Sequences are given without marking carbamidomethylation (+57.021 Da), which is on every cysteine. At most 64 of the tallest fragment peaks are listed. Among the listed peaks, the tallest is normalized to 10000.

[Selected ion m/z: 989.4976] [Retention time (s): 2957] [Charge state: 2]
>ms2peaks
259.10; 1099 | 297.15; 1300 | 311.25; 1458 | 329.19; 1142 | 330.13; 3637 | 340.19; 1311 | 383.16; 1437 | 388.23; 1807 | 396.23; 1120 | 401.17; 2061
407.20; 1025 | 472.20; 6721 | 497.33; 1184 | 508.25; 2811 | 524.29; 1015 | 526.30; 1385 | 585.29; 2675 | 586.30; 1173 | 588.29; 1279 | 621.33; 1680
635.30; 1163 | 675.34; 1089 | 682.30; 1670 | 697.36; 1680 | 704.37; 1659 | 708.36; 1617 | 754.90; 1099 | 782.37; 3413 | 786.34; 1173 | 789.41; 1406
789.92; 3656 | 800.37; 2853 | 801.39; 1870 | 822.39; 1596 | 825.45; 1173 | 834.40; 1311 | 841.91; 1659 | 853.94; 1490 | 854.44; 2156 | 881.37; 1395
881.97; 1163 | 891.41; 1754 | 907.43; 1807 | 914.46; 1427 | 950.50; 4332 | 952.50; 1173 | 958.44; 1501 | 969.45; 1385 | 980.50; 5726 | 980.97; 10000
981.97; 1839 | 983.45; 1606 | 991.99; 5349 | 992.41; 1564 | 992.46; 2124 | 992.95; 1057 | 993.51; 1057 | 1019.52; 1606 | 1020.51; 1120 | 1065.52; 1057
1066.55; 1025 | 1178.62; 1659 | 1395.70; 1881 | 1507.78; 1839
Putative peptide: AAEEALNTLDKNSLTEMK
How sure: 99%
Not ruled out: none close
Precursor error: +4.1 ppm
Matched intensity: 52%
Assigned peaks:
407.20,y3+
508.25,y4+
621.33,y5+
708.36,y6+
822.39,y7+
950.50,y8+
1065.52,y9+
1178.62,y10+
697.36,y12++
789.41,y14++
853.94,y15++
401.17,b4+
472.20,b5+
585.29,b6+
800.37,b8+
383.16,b4-H2O+
682.30,b7-NH3+
782.37,b8-H2O+
841.91,b16-H2O++
907.43,b17-H2O++
980.50,precursor-H2O++
980.97,precursor-NH3++
330.13,int(AEE)
854.44,y15++ 13C

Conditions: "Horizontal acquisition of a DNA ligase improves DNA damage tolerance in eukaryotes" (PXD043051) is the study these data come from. Sample source (organism): Adineta vaga. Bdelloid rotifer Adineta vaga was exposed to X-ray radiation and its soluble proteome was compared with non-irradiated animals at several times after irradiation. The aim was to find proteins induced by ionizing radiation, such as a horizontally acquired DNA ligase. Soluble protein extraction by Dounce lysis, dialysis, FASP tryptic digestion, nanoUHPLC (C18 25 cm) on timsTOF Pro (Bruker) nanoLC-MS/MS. Conditions of this sample: material: whole animal soluble protein extract. Proteins were subjected to digestion with trypsin. Instrument | timsTOF Pro.